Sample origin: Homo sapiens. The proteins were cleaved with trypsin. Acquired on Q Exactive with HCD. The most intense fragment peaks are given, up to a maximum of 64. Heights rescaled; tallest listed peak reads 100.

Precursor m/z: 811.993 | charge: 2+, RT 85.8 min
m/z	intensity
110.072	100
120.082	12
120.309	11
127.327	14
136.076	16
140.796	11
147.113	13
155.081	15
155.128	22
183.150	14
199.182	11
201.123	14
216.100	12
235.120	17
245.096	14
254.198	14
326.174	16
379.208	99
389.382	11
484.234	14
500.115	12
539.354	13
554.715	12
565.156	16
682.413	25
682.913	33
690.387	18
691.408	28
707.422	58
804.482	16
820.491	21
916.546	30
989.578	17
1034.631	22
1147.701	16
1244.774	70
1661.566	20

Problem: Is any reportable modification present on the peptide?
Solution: Yes, namely a heavy SILAC label on K14.

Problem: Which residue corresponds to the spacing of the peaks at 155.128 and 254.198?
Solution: The step is 99.070; valine (V) has residue mass 99.068 and matches it.

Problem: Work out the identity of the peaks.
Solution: y1 = 155.128; y2 = 254.198; y6 = 707.422; y7 = 820.491; y9 = 1034.631; y10 = 1147.701; y11 = 1244.774; y12 2+ = 691.408; b3 = 379.208; b6 = 690.387; b8 = 916.546; y12-H2O 2+ = 682.413; y12-NH3 2+ = 682.913; int HP = 235.120; H immonium = 110.072

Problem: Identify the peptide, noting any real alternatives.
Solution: LQHPLTILPIDQVK[Label:13C(6)15N(2)] (99%)